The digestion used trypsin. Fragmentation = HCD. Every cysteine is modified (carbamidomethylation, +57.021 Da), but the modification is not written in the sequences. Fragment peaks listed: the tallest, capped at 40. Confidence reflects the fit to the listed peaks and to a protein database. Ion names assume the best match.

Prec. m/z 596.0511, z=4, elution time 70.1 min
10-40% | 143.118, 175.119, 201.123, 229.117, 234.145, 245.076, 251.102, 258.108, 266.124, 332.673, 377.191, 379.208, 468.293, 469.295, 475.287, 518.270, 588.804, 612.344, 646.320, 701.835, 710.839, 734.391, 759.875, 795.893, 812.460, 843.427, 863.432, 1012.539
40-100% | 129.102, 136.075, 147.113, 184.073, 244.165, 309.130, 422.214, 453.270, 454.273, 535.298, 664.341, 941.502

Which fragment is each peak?
| m/z | ion |
|---|---|
| 147.113 | y1 +K |
| 234.145 | y2 +S |
| 475.287 | y4 +QL |
| 612.344 | y5 +H |
| 812.460 | y7 +TV |
| 941.502 | y8 +E |
| 1012.539 | y9 +A |
| 759.875 | y13++ |
| 309.130 | b2 +[Carbamyl]-HQ |
| 422.214 | b3 +I |
| 535.298 | b4 +L |
| 664.341 | b5 +E |
| 332.673 | b5++ |
| 863.432 | b7 +QA |
| 129.102 | y1-H2O |
| 518.270 | b4-NH3 |
| 201.123 | internal TV |
| 229.117 | internal VE |
| 245.076 | internal ED |
| 258.108 | internal EQ |
| 266.124 | internal HQ |
| 379.208 | internal HQL |
| 136.075 | immonium Y |

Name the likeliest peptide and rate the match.
[Carbamyl]-HQILEQAVEDYAETVHQLSK
ID confidence: firm, 99%

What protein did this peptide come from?
Spectrin beta chain, non-erythrocytic 1 (SPTBN1, Q01082), residues 1634 to 1653.

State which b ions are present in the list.
b2, b3, b4, b5 and b7.

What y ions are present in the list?
y1, y2, y4, y5, y7, y8, y9 and y13.